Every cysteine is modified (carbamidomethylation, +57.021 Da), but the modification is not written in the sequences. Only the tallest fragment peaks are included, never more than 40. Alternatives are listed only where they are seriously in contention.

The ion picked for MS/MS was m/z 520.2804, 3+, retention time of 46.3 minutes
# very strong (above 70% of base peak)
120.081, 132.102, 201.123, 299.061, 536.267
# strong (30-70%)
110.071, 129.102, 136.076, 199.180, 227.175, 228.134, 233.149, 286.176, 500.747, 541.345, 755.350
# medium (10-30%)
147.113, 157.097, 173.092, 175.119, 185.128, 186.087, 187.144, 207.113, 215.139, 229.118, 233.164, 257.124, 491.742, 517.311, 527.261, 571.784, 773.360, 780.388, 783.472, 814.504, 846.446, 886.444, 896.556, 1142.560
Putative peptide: EMRPSATLNAALATL
Reliability: firm
Monoisotopic mass: 1557.8185 Da
Mass error: +0.6 ppm
Matched intensity: 37%
Bond coverage: 7 of 14
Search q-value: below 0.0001
Protein: Isocitrate dehydrogenase [NADP] (icd, B6EIM0)
Species: Aliivibrio salmonicida
Residues whose order the peaks leave open: E1-T7, L12-A13
Ion assignments: 132.102 -> y1, 536.267 -> b10^2, 233.149 -> y2, 755.350 -> b7-H2O, 500.747 -> b9^2, 286.176 -> y3-H2O, 215.139 -> y2-H2O, 257.124 -> int(NAA), 527.261 -> b10-H2O^2, 1142.560 -> b11, 773.360 -> b7, 886.444 -> b8, 491.742 -> b9-H2O^2, 571.784 -> b11^2

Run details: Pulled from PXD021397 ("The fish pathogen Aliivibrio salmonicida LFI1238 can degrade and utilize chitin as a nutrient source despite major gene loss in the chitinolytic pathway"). The sample analysed here came from Aliivibrio salmonicida LFI1238. Sample details: strain: LFI1238; medium: minimal medium with 1% beta-chitin as sole carbon source; time: mid-exponential phase. Proteins were cut into peptides with trypsin. Acquisition: HCD on Q Exactive.